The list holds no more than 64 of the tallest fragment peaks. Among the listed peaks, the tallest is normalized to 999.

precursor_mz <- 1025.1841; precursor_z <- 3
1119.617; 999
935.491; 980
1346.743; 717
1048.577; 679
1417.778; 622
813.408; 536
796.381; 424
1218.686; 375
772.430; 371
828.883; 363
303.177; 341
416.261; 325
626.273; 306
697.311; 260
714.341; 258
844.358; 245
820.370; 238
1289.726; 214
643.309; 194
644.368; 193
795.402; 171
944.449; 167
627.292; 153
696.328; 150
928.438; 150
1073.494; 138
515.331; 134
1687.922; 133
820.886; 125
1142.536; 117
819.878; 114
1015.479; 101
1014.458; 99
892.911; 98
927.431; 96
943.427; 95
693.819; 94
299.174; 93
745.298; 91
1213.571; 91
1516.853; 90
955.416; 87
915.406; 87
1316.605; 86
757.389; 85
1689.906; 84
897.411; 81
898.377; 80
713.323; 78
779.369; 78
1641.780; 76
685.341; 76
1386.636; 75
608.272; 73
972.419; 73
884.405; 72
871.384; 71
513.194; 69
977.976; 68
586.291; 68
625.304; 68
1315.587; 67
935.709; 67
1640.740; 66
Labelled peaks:
mz,ion
303.177,y2 +QR
416.261,y3 +L
515.331,y4 +V
644.368,y5 +E
772.430,y6 +Q
935.491,y7 +Y
1048.577,y8 +L
1119.617,y9 +A
1218.686,y10 +V
1289.726,y11 +A
1346.743,y12 +G
1417.778,y13 +A
1516.853,y14 +V
1687.922,y16 +GN
643.309,b6
714.341,b7 +A
813.408,b8 +V
944.449,b9 +M
1073.494,b10 +E
1315.587,b12 +QN
1386.636,b13 +A
513.194,b5-NH3
625.304,b6-H2O
626.273,b6-NH3
696.328,b7-H2O
697.311,b7-NH3
795.402,b8-H2O
796.381,b8-NH3
927.431,b9-NH3
299.174,internal NLA
Peptide: QASENLAVMEQNAGNVAGAVALYQEVLQR
Chance of being right: 0.99
Could also be: none
Share of listed intensity explained: 72%
Protein: Adventurous gliding motility protein AglT (aglT, Q1D2U6)
Protein positions: 129-157
Stretches of unproven order: Q1-L6, Q11-N12, G14-N15, Q28-R29

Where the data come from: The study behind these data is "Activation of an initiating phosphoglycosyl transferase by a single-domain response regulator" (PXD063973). Sample organism: Myxococcus xanthus DK 1622. Recorded for this sample: strain: DK1622 background; material: cells. Proteins were proteolysed with trypsin. The instrument was Orbitrap Exploris 480, and the fragmentation method was HCD.